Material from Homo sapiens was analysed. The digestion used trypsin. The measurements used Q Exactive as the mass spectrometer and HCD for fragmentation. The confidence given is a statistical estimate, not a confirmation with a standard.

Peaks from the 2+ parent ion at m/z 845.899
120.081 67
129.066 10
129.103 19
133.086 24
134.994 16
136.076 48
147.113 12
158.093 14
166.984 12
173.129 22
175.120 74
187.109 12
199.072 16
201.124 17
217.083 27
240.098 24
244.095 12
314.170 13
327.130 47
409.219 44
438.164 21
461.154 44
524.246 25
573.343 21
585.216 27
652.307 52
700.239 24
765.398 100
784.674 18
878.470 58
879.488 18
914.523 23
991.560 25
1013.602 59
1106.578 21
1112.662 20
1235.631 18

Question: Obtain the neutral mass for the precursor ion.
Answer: The expression (m/z − 1.00728) × 2 evaluates to 1689.783 Da.

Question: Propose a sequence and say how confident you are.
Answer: [Gln->pyro-Glu]-QQSEEDLLLQDFSR
Probability correct: 0.99

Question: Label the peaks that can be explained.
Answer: y1+ (175.120), y3+ (409.219), y4+ (524.246), y5+ (652.307), y6+ (765.398), y7+ (878.470), y8+ (991.560), y9+ (1106.578), y10+ (1235.631), b2+ (240.098), b3+ (327.130), b5+ (585.216), b6+ (700.239), y1-NH3+ (158.093), b4-H2O+ (438.164), internal SE-H2O (199.072), internal SE (217.083), internal QD (244.095), internal SEED (461.154), imm(F) (120.081)

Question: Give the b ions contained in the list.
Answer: b2, b3, b5 and b6.

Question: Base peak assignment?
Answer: The m/z 765.398 peak is y6+, meaning the last 6 residues (LQDFSR), charge 1+.

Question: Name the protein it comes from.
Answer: Translocon-associated protein subunit gamma (SSR3, Q9UNL2), residues 9 to 22.

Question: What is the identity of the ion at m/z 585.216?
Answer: The identity of the m/z 585.216 peak is b5+: the first 5 residues (QQSEE), charge 1+.